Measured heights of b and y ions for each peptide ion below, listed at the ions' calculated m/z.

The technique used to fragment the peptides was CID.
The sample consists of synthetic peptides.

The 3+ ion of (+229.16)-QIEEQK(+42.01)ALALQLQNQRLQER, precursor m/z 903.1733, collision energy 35
304.162 1 y2
358.229 23 b1
415.236 3 y6^2+
432.220 6 y3
471.313 15 b2
472.257 6 y7^2+
514.285 91 b6^2+
536.286 1 y8^2+
545.304 18 y4
549.803 30 b7^2+
592.828 5 y9^2+
600.355 27 b3
606.345 9 b8^2+
641.864 8 b9^2+
656.858 4 y10^2+
698.406 2 b10^2+
701.405 8 y5
713.400 8 y11^2+
729.398 22 b4
748.918 15 y12^2+
762.435 3 b11^2+
805.460 9 y13^2+
818.977 7 b12^2+
829.464 8 y6
840.979 11 y14^2+
857.457 35 b5
926.032 27 y15^2+
940.028 2 b14^2+
943.507 3 y7
990.061 44 y16^2+
1004.057 4 b15^2+
1027.562 19 b6
1054.582 73 y17^2+
1071.565 2 y8
1082.108 14 b16^2+
1098.599 31 b7
1119.104 67 y18^2+
1138.650 10 b17^2+
1175.646 100 y19^2+
1184.649 3 y9
1202.679 18 b18^2+
1211.683 19 b8
1267.200 47 b19^2+
1282.720 15 b9
1312.708 2 y10
1395.804 6 b10
1425.792 1 y11
1496.829 1 y12
1523.863 3 b11
1636.947 2 b12

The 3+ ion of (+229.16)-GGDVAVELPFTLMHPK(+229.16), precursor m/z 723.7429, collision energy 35
371.218 2 y4^2+
376.276 13 y1
473.328 100 y2
478.283 3 y6^2+
558.308 4 b4
610.387 25 y3
629.346 17 b5
656.886 8 y9^2+
728.414 8 b6
741.428 15 y4
770.942 2 y11^2+
806.460 1 y12^2+
848.950 12 b14^2+
854.512 6 y5
855.994 7 y13^2+
857.457 32 b7
897.477 1 b15^2+
955.560 4 y6
970.541 58 b8
1102.628 2 y7
1199.681 11 y8
1214.662 2 b10
1315.710 1 b11
1428.794 2 b12
1559.834 10 b13

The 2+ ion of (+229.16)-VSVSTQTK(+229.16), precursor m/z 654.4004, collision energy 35
329.239 42 b1
376.276 44 y1
397.234 3 y5^2+
416.271 37 b2
446.769 1 y6^2+
477.323 39 y2
490.285 11 y7^2+
515.339 40 b3
602.371 30 b4
605.382 39 y3
703.419 12 b5
706.430 26 y4
793.462 77 y5
831.477 27 b6
892.530 29 y6
932.525 18 b7
979.562 100 y7

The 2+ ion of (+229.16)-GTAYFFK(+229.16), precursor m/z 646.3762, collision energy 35
287.192 21 b1
376.276 66 y1
388.239 48 b2
417.242 1 y4^2+
459.276 64 b3
523.344 77 y2
622.340 92 b4
670.413 100 y3
769.408 69 b5
833.476 76 y4
904.513 50 y5
916.477 66 b6
1005.561 26 y6

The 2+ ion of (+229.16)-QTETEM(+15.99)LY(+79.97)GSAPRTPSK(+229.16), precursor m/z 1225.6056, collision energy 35
376.276 16 y1
463.308 15 y2
560.361 45 y3
565.330 2 y9^2+
588.319 39 b3
661.408 19 y4
689.367 9 b4
743.387 2 y11^2+
816.905 5 y12^2+
818.409 16 b5
881.426 9 y13^2+
895.405 35 b13^2+
914.562 100 y6
931.950 24 y14^2+
945.929 23 b14^2+
965.445 22 b6
985.599 32 y7
994.455 5 b15^2+
996.471 2 y15^2+
1037.971 6 b16^2+
1072.631 26 y8
1078.529 32 b7
1129.653 67 y9
1321.558 25 b8
1372.682 11 y10
1378.580 7 b9
1465.612 8 b10
1485.766 2 y11
1536.649 16 b11
1632.802 4 y12
1633.702 9 b12
1761.844 4 y13
1789.803 13 b13
1862.892 15 y14
1890.851 17 b14
1987.903 2 b15

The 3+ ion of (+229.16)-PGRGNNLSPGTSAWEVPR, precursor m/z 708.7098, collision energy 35
272.172 10 y2
327.223 1 b1
343.685 3 y5^2+
356.209 3 b5^2+
371.240 28 y3
384.244 3 b2
413.230 22 b6^2+
469.772 27 b7^2+
473.243 4 y8^2+
500.283 16 y4
501.754 3 y9^2+
513.288 58 b8^2+
540.346 2 b3
550.280 34 y10^2+
561.815 4 b9^2+
590.325 13 b10^2+
593.796 5 y11^2+
597.367 3 b4
640.849 15 b11^2+
650.338 3 y12^2+
684.365 22 b12^2+
686.362 36 y5
711.410 2 b5
719.884 15 b13^2+
757.399 15 y6
792.892 1 y15^2+
812.923 19 b14^2+
825.453 7 b6
844.431 21 y7
870.942 2 y16^2+
877.445 100 b15^2+
899.453 3 y17^2+
926.979 30 b16^2+
938.537 12 b7
945.479 9 y8
975.505 10 b17^2+
1002.500 14 y9
1025.569 30 b8
1099.553 67 y10
1186.585 13 y11
1280.691 1 b11
1299.669 2 y12
1438.760 2 b13

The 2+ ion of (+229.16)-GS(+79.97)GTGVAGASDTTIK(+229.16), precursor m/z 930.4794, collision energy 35
287.192 5 b1
376.276 48 y1
454.190 13 b2
489.360 15 y2
511.211 2 b3
546.809 2 y9^2+
590.407 11 y3
612.259 3 b4
624.854 3 y11^2+
669.281 5 b5
675.377 4 y12^2+
691.455 100 y4
703.888 2 y13^2+
768.349 30 b6
787.387 1 y14^2+
806.482 14 y5
839.386 25 b7
893.514 32 y6
896.408 12 b8
964.551 13 y7
967.445 12 b9
1021.573 53 y8
1054.477 4 b10
1092.610 56 y9
1169.504 35 b11
1191.678 11 y10
1248.700 21 y11
1270.551 1 b12
1349.747 5 y12
1371.599 2 b13
1406.769 45 y13
1484.683 6 b14
1573.767 1 y14

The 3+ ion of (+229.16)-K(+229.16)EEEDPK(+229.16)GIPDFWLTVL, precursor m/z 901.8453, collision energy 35
445.302 4 y4
487.782 4 b4^2+
545.295 48 b5^2+
772.450 11 b7^2+
800.961 11 b8^2+
845.513 15 b3
857.503 100 b9^2+
963.543 37 b11^2+
990.529 7 y8
1037.077 19 b12^2+
1089.583 19 b5
1130.117 19 b13^2+
1186.636 33 b6
1237.183 11 b15^2+
1614.946 7 y12

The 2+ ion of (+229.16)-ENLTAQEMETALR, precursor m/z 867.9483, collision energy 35
288.203 3 y2
359.213 44 b1
425.210 1 y7^2+
460.288 59 y4
473.256 62 b2
586.340 57 b3
589.330 11 y5
687.387 70 b4
720.371 81 y6
758.425 52 b5
849.413 36 y7
886.483 54 b6
977.472 33 y8
1015.526 100 b7
1048.509 73 y9
1146.566 28 b8
1149.557 99 y10
1262.641 35 y11
1275.609 57 b9
1376.656 72 b10
1447.694 16 b11
1560.778 27 b12

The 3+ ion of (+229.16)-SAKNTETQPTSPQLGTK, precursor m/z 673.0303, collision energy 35
248.160 10 y2
305.182 3 y3
315.692 1 b4^2+
317.202 1 b1
365.708 3 y7^2+
366.216 1 b5^2+
388.239 7 b2
416.232 3 y8^2+
418.266 4 y4
430.737 9 b6^2+
464.759 12 y9^2+
481.261 7 b7^2+
516.334 9 b3
528.788 24 y10^2+
545.291 40 b8^2+
546.325 10 y5
579.312 6 y11^2+
593.817 7 b9^2+
630.377 22 b4
643.377 32 y6
644.341 19 b10^2+
687.857 3 b11^2+
730.409 10 y7
731.425 9 b5
736.383 1 b12^2+
751.378 4 y14^2+
800.412 10 b13^2+
815.426 6 y15^2+
831.457 9 y8
850.944 4 y16^2+
856.954 4 b14^2+
860.468 12 b6
885.465 22 b15^2+
928.510 100 y9
935.989 3 b16^2+
961.515 6 b7
1056.568 4 y10
1089.574 6 b8
1157.616 10 y11